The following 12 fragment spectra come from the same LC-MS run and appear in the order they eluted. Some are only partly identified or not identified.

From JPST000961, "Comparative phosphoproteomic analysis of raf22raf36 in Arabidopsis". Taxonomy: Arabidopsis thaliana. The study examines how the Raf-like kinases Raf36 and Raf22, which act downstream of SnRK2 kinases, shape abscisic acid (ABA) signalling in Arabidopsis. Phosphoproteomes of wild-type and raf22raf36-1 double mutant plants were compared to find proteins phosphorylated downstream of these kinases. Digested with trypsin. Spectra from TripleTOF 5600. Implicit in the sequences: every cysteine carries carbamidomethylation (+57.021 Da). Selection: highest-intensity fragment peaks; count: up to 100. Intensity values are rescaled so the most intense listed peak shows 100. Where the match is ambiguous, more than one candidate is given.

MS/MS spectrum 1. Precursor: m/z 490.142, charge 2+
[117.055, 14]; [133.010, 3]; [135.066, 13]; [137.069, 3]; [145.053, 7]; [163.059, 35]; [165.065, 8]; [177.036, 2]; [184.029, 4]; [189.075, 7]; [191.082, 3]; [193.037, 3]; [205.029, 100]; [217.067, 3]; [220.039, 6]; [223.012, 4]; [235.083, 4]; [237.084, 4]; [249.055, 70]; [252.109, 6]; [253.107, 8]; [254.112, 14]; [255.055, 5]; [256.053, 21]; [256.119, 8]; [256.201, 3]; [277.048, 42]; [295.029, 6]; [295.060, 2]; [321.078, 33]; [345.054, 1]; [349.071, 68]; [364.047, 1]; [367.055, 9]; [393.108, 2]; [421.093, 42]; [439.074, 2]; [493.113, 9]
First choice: none found

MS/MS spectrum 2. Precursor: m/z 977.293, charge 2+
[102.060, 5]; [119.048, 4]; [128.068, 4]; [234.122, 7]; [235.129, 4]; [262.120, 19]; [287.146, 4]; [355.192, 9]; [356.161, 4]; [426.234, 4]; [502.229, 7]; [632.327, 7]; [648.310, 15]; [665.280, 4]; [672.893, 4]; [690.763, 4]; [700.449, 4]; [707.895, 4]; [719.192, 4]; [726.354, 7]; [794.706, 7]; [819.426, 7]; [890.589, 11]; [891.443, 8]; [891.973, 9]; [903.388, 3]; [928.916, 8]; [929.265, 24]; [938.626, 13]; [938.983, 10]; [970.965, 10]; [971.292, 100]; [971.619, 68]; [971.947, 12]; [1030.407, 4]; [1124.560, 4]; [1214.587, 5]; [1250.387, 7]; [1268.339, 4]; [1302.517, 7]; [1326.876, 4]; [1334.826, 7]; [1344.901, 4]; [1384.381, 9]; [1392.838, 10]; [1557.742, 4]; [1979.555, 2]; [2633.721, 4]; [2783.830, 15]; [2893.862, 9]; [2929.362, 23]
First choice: no confident match

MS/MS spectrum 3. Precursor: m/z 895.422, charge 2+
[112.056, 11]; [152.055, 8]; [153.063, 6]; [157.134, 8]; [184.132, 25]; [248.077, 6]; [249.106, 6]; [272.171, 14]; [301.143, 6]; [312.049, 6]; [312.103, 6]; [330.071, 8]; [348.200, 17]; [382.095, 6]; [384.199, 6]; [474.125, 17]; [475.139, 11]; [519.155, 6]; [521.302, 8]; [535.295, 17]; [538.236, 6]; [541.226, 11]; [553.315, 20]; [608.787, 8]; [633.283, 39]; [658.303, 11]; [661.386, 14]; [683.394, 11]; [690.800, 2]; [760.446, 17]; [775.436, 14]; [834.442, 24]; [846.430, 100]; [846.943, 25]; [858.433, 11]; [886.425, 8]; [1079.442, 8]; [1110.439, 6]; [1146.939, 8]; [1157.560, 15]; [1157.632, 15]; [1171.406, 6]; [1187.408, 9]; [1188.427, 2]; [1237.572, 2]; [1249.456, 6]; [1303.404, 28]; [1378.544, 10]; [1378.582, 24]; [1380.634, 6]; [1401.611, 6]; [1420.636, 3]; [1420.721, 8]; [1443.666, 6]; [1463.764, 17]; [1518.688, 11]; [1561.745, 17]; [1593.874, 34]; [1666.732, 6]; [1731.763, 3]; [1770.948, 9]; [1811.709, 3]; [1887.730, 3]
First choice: LDAPRPTT[Phospho]PKPPS[Phospho]PR
P(correct): 0.80
Lower-ranked matches: LDAPRPT[Phospho]TPKPPS[Phospho]PR (prob. 0.10)
The peaks do not settle the modification site.
Fragment ions (first sequence): y_5+ 633.283, b_5+ 553.315, y_13-H3PO4+ 1463.764, y_7-H3PO4+ 760.446, y_13+ 1561.745, y_2+ 272.171, y_7+ 858.433, b_13+ 1518.688, b_13-H3PO4+ 1420.721, prec-H2O++ 886.425

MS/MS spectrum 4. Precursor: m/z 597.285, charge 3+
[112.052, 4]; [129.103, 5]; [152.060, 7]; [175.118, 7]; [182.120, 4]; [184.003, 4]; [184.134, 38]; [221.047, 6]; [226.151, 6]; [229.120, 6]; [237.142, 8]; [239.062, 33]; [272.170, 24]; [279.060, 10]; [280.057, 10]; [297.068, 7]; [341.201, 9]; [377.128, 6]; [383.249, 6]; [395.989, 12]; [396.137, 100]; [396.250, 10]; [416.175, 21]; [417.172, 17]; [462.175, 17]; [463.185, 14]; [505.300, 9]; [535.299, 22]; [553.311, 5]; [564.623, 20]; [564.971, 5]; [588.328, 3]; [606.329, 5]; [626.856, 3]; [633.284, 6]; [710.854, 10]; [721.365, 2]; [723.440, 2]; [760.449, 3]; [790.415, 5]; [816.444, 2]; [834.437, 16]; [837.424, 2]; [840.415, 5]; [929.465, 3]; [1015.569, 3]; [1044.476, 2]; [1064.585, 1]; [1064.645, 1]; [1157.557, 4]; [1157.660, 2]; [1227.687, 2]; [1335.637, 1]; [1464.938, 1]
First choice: LDAPRPTT[Phospho]PKPPS[Phospho]PR
P(correct): 0.70
Lower-ranked matches: LDAPRPT[Phospho]TPKPPS[Phospho]PR (prob. 0.20)
The peaks do not settle the modification site.
Fragment ions (first sequence): y_2+ 272.170, b_5-H2O+ 535.299, prec-H3PO4+++ 564.623, b_8-H3PO4+ 834.437, b_13-H3PO4++ 710.854, y_1+ 175.118, b_2+ 229.120, y_5+ 633.284, b_5+ 553.311, y_7-H2O+ 840.415, b_10+ 1157.557, y_7-H3PO4+ 760.449

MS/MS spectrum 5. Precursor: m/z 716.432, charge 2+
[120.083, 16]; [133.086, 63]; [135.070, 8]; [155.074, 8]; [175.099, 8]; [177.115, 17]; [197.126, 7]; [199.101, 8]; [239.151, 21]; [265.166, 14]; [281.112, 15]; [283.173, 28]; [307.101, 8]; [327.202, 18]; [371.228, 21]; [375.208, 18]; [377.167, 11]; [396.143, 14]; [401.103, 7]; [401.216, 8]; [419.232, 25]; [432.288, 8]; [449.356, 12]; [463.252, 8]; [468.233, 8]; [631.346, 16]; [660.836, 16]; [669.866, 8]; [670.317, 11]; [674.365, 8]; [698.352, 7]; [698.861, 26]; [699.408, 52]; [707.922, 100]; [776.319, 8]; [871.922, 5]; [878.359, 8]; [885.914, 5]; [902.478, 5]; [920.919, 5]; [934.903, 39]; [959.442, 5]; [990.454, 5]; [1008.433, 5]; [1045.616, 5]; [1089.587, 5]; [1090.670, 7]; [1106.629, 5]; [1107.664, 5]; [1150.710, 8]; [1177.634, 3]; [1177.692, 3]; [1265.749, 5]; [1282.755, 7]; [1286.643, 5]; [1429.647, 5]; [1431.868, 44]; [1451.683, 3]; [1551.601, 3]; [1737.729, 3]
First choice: none found

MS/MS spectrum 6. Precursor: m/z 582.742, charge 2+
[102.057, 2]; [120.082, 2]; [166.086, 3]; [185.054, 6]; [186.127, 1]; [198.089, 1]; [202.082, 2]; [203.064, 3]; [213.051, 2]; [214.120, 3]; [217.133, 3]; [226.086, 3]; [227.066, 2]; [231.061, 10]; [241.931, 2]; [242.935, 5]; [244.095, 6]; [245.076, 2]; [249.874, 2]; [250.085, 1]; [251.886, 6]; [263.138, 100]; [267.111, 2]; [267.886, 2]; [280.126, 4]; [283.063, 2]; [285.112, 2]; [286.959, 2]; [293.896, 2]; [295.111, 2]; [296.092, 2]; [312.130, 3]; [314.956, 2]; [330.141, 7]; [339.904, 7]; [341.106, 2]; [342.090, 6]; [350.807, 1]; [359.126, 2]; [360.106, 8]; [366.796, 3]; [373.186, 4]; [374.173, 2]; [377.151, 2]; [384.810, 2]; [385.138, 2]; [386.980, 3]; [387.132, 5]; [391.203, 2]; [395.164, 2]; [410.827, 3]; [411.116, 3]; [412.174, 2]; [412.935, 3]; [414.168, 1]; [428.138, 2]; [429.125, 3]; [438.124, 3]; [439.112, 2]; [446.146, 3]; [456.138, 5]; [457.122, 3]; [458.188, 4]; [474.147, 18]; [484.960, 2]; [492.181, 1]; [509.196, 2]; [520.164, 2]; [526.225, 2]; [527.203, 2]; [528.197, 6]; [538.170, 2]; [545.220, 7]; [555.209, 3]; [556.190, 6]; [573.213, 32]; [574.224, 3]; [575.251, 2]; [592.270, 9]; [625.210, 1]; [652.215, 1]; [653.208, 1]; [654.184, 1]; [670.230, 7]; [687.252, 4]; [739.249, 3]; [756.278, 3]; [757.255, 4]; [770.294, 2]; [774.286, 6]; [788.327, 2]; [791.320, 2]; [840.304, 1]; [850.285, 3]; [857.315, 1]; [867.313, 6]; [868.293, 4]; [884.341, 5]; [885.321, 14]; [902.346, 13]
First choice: unknown

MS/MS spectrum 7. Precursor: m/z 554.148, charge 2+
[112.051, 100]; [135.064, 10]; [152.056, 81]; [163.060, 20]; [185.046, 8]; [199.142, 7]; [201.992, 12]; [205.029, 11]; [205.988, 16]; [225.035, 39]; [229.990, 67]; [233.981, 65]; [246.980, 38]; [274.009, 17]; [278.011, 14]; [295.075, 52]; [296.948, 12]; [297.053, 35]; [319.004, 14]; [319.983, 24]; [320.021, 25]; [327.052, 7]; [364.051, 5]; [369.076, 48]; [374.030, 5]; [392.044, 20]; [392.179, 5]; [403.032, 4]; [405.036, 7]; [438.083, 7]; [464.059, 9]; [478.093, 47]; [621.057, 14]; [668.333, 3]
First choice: unassigned

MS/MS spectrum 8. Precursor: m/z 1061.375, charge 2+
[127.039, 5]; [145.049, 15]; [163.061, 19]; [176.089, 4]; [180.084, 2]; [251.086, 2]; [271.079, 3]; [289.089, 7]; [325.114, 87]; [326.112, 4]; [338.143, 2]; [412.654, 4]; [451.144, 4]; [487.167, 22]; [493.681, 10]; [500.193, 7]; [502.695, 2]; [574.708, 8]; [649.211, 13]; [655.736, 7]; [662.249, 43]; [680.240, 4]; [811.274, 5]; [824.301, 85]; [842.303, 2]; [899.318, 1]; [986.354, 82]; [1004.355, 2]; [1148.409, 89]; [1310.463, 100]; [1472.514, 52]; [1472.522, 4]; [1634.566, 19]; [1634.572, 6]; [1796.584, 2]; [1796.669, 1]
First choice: unassigned

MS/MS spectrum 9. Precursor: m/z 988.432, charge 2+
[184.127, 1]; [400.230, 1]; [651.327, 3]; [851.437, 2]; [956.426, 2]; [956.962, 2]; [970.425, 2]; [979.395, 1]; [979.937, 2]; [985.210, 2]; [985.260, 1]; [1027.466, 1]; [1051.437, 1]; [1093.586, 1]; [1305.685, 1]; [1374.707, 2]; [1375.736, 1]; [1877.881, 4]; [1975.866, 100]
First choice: [Acetyl]-M[Oxidation]EGKS[Phospho]PDLESIGSGTTTK
P(correct): 0.60
Lower-ranked matches: nothing close
Fragment ions: prec+ 1975.866, y_7+ 651.327, prec-CH4SO++ 956.426, y_9+ 851.437, prec-NH3++ 979.937, y_11+ 1093.586

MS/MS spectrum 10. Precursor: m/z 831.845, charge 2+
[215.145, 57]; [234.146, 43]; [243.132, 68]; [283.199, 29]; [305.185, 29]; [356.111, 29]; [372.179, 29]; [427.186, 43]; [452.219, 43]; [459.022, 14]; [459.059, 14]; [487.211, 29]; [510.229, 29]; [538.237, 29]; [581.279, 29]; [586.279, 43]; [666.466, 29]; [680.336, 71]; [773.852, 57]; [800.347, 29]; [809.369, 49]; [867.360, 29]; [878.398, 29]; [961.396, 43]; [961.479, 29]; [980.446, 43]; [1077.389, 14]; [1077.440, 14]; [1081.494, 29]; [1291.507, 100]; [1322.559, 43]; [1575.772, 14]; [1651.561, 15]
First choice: IEEDVTS[Phospho]EVEM[Oxidation]ASK
P(correct): 0.85
Lower-ranked matches: IEEDVT[Phospho]SEVEM[Oxidation]ASK (prob. 0.15)
The peaks do not settle the modification site.
Fragment ions (first sequence): y_11+ 1291.507, y_6+ 680.336, b_2+ 243.132, a_2+ 215.145, y_7+ 809.369, y_2+ 234.146, y_4+ 452.219, b_5+ 586.279, y_12-H3PO4+ 1322.559, y_3+ 305.185, b_3+ 372.179, b_4+ 487.211, y_8-H3PO4+ 878.398, y_9+ 1077.440

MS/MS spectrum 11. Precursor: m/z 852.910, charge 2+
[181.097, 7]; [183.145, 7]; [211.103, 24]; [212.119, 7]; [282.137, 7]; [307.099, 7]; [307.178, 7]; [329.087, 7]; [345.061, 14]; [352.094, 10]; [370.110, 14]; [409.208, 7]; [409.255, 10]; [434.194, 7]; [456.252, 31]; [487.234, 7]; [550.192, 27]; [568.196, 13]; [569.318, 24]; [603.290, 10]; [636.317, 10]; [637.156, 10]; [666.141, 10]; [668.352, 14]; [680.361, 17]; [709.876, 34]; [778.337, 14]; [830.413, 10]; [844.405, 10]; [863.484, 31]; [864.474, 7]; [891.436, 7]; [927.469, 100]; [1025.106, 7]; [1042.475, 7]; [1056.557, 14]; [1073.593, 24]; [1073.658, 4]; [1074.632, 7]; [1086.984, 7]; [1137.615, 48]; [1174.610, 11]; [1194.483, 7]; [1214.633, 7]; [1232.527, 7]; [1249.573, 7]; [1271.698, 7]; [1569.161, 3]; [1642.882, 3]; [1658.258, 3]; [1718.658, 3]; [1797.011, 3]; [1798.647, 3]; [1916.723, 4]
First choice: STT[Phospho]PTPIPNLM[Oxidation]PPSR
P(correct): 0.70
Lower-ranked matches: nothing close
Fragment ions: y_8+ 927.469, y_10+ 1137.615, y_13-H3PO4++ 709.876, y_4+ 456.252, b_5-H2O+ 550.192, y_10++ 569.318, b_7-H3PO4+ 680.361, b_7+ 778.337, y_12++ 668.352, b_5+ 568.196, b_3-H2O+ 352.094, y_5+ 603.290, y_7+ 830.413, prec-NH3++ 844.405, b_11+ 1249.573, b_11-NH3+ 1232.527

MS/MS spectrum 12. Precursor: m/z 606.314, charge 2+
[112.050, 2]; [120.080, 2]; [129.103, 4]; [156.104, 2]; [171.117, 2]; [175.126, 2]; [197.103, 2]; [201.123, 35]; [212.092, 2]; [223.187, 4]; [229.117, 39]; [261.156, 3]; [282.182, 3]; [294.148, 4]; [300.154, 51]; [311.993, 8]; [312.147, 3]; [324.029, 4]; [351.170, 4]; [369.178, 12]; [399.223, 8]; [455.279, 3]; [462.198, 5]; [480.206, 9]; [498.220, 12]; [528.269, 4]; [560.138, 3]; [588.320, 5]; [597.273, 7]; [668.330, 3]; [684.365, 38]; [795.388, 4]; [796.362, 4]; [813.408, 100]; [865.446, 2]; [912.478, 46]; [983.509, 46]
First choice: unidentified